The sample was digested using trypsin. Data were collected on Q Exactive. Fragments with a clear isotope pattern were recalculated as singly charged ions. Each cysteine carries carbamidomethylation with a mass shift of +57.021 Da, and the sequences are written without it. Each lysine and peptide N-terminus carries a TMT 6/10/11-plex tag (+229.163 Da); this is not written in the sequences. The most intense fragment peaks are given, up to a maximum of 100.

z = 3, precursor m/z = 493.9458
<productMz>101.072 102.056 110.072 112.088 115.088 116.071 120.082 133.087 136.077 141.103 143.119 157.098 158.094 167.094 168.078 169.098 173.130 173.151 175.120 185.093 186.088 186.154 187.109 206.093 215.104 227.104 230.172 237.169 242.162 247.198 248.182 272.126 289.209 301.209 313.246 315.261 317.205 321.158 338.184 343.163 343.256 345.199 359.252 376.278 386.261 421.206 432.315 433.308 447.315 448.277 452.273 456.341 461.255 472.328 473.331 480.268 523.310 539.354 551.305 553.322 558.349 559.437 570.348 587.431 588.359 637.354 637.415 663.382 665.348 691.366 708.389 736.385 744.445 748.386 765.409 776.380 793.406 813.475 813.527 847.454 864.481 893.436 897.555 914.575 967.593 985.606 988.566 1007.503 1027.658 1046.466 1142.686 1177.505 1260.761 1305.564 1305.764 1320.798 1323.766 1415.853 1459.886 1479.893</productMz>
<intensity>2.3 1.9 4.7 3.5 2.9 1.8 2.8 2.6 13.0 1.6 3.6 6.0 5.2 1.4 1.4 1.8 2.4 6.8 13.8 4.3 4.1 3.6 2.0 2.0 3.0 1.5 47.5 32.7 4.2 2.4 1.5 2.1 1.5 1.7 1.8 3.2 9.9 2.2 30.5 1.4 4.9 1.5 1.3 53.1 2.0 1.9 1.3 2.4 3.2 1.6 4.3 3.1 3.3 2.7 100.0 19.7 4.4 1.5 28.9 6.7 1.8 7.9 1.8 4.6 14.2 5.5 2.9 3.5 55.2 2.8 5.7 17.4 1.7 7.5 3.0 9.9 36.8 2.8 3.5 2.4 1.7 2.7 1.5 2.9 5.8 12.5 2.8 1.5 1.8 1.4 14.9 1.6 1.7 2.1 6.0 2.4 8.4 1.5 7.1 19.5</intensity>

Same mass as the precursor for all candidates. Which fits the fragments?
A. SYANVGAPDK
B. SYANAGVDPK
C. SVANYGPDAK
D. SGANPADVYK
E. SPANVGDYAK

B, peptide SYANAGVDPK.

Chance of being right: 99%
Peak labels:
136.077	imm(Y)
157.098	GV internal
158.094	AN-CO internal
186.088	AN internal
187.109	VD-CO internal
215.104	VD internal
230.172	intact tag
237.169	y2(2+)
272.126	GVD internal
289.209	a1
317.205	b1
343.163	AGVD internal
359.252	y1-NH3
376.278	y1
452.273	a2
473.331	y2
480.268	b2
523.310	a3
551.305	b3
570.348	y3-H2O
588.359	y3
637.354	a4
665.348	b4
708.389	a5
736.385	b5
744.445	y5
765.409	a6
776.380	b6-NH3
793.406	b6
1007.503	b8